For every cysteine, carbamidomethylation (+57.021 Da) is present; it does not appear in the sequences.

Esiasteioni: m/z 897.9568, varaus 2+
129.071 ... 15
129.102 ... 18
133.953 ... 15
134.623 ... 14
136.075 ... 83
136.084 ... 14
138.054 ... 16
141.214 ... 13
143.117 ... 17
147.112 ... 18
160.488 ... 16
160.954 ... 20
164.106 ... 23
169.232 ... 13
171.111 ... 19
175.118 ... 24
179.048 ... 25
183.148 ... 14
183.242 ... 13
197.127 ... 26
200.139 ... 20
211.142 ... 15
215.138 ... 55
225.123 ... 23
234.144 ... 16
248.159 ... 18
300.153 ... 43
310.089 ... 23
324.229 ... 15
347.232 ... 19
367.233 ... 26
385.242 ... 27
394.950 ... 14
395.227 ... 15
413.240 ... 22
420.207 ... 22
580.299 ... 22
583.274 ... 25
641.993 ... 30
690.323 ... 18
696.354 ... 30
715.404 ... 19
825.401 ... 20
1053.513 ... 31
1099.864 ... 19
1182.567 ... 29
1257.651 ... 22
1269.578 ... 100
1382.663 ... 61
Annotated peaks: 147.112 y1 +K, 248.159 y2 +T, 420.207 y4 +GD, 583.274 y5 +Y, 696.354 y6 +L, 825.401 y7 +E, 1053.513 y9 +EV, 1182.567 y10 +E, 1269.578 y11 +S, 1382.663 y12 +L, 300.153 b3 +EIG, 413.240 b4 +L, 129.102 y1-18, 225.123 b2-18, 395.227 b4-18, 215.138 a2, 385.242 a4, 143.117 int IG-28, 171.111 int IG, 136.075 imm Y
Top candidate: EIGLLSEEVELYGDTK
Conf.: very high, 99%
Mods: none
Calculated monoisotopic mass: 1793.8935 Da
Error: +3.1 ppm
Cleavages seen: 11 of 15
Protein: C-1-tetrahydrofolate synthase, cytoplasmic (MTHFD1, A0A8C0QKM5)
Position in protein: 407-422
Order taken from the database: E1-G3, E8-V9, G13-D14

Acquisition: Sample source (organism): Canis lupus lupus. The study tests whether an injectable silk fibroin hydrogel containing magnetic nanohydroxyapatite and/or osteogenic growth peptide promotes osteogenic differentiation of canine periodontal ligament stem cells. Proteomics of cells cultured with the different hydrogel formulations was used to identify the signalling pathways involved. The digestion used trypsin. Analysis was carried out on Q Exactive.